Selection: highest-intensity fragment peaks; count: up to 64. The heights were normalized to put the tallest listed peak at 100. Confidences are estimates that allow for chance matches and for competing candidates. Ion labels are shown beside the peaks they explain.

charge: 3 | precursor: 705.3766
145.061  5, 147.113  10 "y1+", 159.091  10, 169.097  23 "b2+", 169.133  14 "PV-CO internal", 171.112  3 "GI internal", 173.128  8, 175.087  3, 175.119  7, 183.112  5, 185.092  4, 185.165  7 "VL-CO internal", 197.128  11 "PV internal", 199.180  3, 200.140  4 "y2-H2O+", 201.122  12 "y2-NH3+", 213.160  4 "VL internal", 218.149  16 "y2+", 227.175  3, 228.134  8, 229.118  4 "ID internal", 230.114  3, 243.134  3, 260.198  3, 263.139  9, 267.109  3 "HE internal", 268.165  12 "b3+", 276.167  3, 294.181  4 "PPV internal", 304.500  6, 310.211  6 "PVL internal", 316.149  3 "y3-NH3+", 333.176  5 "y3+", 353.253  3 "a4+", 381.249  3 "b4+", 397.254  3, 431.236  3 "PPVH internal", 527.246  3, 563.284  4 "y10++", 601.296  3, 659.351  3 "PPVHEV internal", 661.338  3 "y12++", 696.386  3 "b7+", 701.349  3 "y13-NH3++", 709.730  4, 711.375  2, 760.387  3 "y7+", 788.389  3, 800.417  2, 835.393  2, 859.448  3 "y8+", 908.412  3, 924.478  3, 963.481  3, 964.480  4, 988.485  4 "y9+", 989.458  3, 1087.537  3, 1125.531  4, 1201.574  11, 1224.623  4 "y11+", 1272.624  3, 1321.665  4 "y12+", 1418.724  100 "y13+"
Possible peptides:
  APVLSIDPPVHEVEQGIDAK | confident
Modifications: none
Chemical formula: C94H152N24O31
Theoretical neutral mass: 2113.1055 Da
Share of listed intensity explained: 67%
From protein: Enhancer of mRNA-decapping protein 3 (EDC3, Q96F86)
Residues: 437-456
Protein's organism: Homo sapiens
Precursor neutral mass: 2113.108 Da
Order not shown by the fragments: A1-P2, S5-D7, E14-I17

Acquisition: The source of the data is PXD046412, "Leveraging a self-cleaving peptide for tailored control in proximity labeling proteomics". Biological source: Homo sapiens. The sample: material: cells; extract: streptavidin pull-down of biotinylated proteins. Proteins were proteolysed with trypsin. Tandem mass spectra were obtained on Q Exactive HF. Fragment m/z values are singly charged equivalents where a charge could be assigned, and as recorded otherwise.